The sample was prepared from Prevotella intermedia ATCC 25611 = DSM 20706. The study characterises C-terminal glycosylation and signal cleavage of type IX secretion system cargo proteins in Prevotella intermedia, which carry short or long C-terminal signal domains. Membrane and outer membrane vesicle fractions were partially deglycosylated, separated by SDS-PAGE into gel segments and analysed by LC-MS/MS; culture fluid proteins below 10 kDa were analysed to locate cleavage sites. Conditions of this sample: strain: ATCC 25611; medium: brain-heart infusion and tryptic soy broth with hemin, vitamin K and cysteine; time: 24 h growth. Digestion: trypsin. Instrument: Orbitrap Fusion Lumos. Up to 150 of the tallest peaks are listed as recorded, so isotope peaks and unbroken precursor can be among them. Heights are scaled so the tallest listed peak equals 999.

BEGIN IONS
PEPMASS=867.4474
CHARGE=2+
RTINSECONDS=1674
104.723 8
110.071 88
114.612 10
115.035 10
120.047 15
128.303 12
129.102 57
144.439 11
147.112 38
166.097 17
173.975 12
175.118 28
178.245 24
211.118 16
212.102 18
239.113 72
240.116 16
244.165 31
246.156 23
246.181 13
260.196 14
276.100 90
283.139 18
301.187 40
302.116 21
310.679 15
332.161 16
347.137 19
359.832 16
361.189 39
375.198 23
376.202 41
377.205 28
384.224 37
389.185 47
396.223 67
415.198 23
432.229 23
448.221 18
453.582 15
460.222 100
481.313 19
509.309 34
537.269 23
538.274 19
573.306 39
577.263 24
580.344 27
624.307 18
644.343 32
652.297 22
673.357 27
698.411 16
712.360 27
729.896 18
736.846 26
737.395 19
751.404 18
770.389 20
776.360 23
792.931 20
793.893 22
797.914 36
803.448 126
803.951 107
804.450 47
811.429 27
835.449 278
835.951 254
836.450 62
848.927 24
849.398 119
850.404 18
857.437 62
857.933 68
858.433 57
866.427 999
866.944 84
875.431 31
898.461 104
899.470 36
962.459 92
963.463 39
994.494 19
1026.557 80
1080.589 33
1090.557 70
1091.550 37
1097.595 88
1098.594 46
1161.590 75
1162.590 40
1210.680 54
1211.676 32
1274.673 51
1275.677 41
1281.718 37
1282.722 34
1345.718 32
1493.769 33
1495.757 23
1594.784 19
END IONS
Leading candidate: AGM[Oxidation]IALAKSVAQEM[Oxidation]GPK (confidence 99%)
PTMs: oxidation on M3 and oxidation on M14
Elemental formula: C73H128N20O24S2
Monoisotopic mass: 1732.8852 Da
Mass error: -2.8 ppm
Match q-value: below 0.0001
Source protein: 3-oxoacyl-[acyl-carrier-protein] reductase (fabG, A0A2M8M3H7)
Protein's organism: Prevotella intermedia
Explained peaks:
ion	m/z
y1	147.112
y2	244.165
y3	301.187
y4	448.221
y5	577.263
y7	776.360
y8	875.431
y9	962.459
y10	1090.557
y11	1161.590
y12	1274.673
y13	1345.718
y13(2+)	673.357
y14(2+)	729.896
b3	276.100
b4	389.185
b5	460.222
b6	573.306
b7	644.343
y1-H2O	129.102
y4-CH4SO	384.224
y7-CH4SO	712.360
y8-CH4SO	811.429
y9-CH4SO	898.461
y10-CH4SO	1026.557
y10-NH3(2+)	537.269
y11-CH4SO	1097.595
y12-CH4SO	1210.680
y13-CH4SO	1281.718
b3-CH4SO	212.102
b5-CH4SO	396.223
b6-CH4SO	509.309
b7-CH4SO	580.344
a4	361.189
a5	432.229
prec-CH4SO(2+)	835.449
int. M[Oxidation]GP	302.116
int. M[Oxidation]IA	332.161
prec-CH4SO(2+) iso1	835.951
prec-CH4SO(2+) iso2	836.450
y9-CH4SO iso1	899.470
y9 iso1	963.463
y11-CH4SO iso1	1098.594
y11 iso1	1162.590
y12-CH4SO iso1	1211.676
y12 iso1	1275.677
y13-CH4SO iso1	1282.722